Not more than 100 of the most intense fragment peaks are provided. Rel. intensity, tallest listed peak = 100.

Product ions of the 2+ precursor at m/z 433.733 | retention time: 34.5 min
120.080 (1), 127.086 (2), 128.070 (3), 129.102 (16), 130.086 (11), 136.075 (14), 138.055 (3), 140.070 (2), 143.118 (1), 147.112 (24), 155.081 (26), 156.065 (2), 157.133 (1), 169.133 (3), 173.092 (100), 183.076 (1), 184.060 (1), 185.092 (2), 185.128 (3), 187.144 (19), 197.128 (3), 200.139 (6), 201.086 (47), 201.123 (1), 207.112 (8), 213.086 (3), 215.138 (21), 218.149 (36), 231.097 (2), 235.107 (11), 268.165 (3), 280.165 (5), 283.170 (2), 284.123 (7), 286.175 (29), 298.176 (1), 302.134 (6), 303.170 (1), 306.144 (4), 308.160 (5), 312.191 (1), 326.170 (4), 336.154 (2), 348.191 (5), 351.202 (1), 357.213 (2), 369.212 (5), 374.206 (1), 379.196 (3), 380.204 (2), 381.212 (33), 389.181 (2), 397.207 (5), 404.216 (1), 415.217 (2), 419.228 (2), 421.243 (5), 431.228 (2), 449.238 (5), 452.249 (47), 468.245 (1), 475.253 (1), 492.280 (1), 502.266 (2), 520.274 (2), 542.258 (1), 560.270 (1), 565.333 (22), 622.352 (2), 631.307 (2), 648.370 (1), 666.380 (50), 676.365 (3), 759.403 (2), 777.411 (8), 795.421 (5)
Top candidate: AETLAYAK (confidence 99%)
Elemental formula: C39H63N9O13; Theoretical neutral mass: 865.4545 Da; Share of listed intensity explained: 84%; Species: Marchantia polymorpha; Precursor neutral mass: 865.451 Da
Annotation: y1 at 147.112 | y2 at 218.149 | y3 at 381.212 | y4 at 452.249 | y5 at 565.333 | y5(2+) at 283.170 | y6 at 666.380 | y7 at 795.421 | b2 at 201.086 | b3 at 302.134 | b4 at 415.217 | y1-H2O at 129.102 | y1-NH3 at 130.086 | y2-H2O at 200.139 | y2-NH3 at 201.123 | y6-H2O at 648.370 | y7-H2O at 777.411 | b2-H2O at 183.076 | b3-H2O at 284.123 | b4-H2O at 397.207 | b5-H2O at 468.245 | b6-H2O at 631.307 | a2 at 173.092 | LA-CO internal at 157.133 | LA internal at 185.128 | TL-CO internal at 187.144 | TL-H2O internal at 197.128 | AY-CO internal at 207.112 | ET-H2O internal at 213.086 | TL internal at 215.138 | ET internal at 231.097 | AY internal at 235.107 | TLA-H2O internal at 268.165 | TLA internal at 286.175 | AYA internal at 306.144 | LAY internal at 348.191 | LAYA internal at 419.228 | TLAY internal at 449.238 | imm(Y) at 136.075

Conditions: Taxonomy: Marchantia polymorpha. Cleaved with trypsin. Fragment spectra were generated by HCD and measured on Orbitrap Exploris 480.